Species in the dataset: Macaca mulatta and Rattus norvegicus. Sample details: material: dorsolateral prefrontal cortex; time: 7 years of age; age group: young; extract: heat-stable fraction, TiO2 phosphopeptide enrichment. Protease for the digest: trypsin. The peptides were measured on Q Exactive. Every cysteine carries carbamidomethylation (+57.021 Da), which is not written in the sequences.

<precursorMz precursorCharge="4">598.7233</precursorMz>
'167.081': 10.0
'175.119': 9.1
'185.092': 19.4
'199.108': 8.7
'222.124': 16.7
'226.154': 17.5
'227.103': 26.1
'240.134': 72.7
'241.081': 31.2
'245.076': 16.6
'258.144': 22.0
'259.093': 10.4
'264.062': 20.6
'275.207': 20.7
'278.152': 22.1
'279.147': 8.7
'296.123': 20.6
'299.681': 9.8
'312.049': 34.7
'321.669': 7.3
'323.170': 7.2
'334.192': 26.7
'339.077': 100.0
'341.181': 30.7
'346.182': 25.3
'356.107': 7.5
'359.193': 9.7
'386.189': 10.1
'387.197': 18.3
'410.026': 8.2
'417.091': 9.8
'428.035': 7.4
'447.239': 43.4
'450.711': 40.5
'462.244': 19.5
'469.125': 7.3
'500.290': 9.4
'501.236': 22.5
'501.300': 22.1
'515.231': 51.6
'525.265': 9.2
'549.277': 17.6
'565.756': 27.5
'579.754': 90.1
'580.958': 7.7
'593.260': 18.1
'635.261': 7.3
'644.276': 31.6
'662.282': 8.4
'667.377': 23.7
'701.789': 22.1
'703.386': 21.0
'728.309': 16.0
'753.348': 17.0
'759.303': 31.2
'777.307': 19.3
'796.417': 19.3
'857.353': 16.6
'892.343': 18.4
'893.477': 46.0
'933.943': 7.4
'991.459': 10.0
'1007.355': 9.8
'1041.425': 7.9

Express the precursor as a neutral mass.
M = (m/z − 1.00728) × 4 = 2390.864 Da.

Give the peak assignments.
278.152 (y2 +MK), 593.260 (y5 +GEE), 321.669 (b5^2+), 386.189 (b6^2+ +E), 450.711 (b7^2+ +E), 515.231 (b8^2+ +E), 579.754 (b9^2+ +E), 644.276 (b10^2+ +E), 701.789 (b11^2+ +D), 759.303 (b12^2+ +D), 662.282 (y6-98), 777.307 (y7-98), 892.343 (y8-98), 1007.355 (y9-98)

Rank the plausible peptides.
1. RRAEEEEEEEDDDS[Phospho]GEEMK	99%

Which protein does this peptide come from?
Dematin (DMTN, I0FPW9, Macaca mulatta), residues 213 to 231 (shared; other genes: 1).

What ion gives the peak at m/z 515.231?
The ion b8^2+ gives the peak at m/z 515.231; it corresponds to the first 8 residues (RRAEEEEE), charge 2+.

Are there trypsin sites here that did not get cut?
Number missed: 2, directly after R1 and R2.